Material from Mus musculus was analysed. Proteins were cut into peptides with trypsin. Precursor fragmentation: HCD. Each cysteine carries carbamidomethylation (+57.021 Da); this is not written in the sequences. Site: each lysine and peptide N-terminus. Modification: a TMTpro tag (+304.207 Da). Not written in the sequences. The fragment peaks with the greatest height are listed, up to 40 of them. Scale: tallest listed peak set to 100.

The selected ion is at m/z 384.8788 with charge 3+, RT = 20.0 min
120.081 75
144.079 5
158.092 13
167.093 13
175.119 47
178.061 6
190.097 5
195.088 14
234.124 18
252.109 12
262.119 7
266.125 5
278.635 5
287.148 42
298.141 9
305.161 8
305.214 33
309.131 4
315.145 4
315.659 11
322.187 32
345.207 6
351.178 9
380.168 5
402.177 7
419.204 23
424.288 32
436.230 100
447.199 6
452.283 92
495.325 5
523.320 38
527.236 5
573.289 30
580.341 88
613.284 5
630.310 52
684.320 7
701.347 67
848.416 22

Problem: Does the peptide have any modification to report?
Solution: No, none to report.

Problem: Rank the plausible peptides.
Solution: FAGHNFR [0.99]

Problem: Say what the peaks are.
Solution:
175.119 → y1
322.187 → y2
436.230 → y3
573.289 → y4
287.148 → y4++
630.310 → y5
315.659 → y5++
701.347 → y6
351.178 → y6++
452.283 → b1
523.320 → b2
580.341 → b3
158.092 → y1-NH3
305.161 → y2-NH3
419.204 → y3-NH3
278.635 → y4-NH3++
613.284 → y5-NH3
684.320 → y6-NH3
424.288 → a1
495.325 → a2
167.093 → internal GH-CO
195.088 → internal GH
234.124 → internal NF-CO
252.109 → internal HN
262.119 → internal NF
266.125 → internal AGH
309.131 → internal GHN
380.168 → internal AGHN
120.081 → immonium F
305.214 → intact tag

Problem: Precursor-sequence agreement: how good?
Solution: The calculated value is m/z 384.8793, and the resulting error is -1.3 ppm.